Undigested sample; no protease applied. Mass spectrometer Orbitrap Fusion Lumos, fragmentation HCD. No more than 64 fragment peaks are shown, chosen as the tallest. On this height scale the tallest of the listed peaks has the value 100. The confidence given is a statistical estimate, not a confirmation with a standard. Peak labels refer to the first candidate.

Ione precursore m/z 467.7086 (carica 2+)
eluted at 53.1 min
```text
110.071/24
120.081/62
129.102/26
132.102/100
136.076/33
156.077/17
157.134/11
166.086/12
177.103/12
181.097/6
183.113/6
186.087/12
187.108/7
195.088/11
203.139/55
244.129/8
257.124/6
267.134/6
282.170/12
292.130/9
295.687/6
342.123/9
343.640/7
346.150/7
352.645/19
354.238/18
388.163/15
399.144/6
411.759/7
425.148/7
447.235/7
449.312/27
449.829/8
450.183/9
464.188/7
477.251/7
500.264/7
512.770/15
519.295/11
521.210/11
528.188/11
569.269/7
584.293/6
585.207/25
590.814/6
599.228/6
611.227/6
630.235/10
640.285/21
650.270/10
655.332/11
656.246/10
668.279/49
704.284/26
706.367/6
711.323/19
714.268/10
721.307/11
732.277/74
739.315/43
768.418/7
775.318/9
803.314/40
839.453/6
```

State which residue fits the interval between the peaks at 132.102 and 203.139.
The residue mass of alanine (A) is 71.037, which matches the gap of 71.037.

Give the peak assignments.
132.102 y1, 203.139 y2, 195.088 b2, 342.123 b3, 399.144 b4, 528.188 b5, 585.207 b6, 732.277 b7, 803.314 b8, 464.188 b5-CH4SO, 521.210 b6-CH4SO, 668.279 b7-CH4SO, 714.268 b7-H2O, 739.315 b8-CH4SO, 704.284 a7, 775.318 a8, 110.071 H immonium, 120.081 F immonium

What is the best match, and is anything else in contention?
1. GHM[+15.9949]GEGFAL (99%)